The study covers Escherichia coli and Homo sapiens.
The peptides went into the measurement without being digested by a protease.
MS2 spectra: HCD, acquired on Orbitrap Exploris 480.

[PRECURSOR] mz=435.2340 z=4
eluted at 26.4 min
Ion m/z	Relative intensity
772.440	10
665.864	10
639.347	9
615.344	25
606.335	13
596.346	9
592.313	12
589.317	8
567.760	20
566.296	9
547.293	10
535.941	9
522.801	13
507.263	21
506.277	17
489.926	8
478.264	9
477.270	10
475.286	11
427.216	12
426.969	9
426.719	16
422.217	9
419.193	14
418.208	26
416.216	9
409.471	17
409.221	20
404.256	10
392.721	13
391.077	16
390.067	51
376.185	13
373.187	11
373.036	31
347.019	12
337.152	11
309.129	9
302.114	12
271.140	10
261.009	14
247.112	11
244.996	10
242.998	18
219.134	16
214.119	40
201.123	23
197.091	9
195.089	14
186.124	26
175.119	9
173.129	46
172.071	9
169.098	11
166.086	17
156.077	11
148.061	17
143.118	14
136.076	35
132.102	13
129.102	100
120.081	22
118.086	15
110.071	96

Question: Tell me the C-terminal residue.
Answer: Valine, i.e. V.

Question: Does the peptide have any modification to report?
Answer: Modifications to report: none.

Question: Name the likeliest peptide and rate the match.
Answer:
* NGHSIGQYRIHAGKTV | very high

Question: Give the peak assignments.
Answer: imm H (110.071), y1 (118.086), imm Y (136.076), b2 (172.071), y2-18 (201.123), y2 (219.134), b3 (309.129), y4 (404.256), y5 (475.286), y13^3+ (477.270), b14^3+ (507.263), y9^2+ (522.801), y11-18^2+ (606.335), y11^2+ (615.344)

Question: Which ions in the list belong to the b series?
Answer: b2, b3 and b14.

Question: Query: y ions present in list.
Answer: y1, y2, y4, y5, y9, y11 and y13.

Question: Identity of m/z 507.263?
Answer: It is b14^3+ at m/z 507.263: the first 14 residues (NGHSIGQYRIHAGK), charge 3+.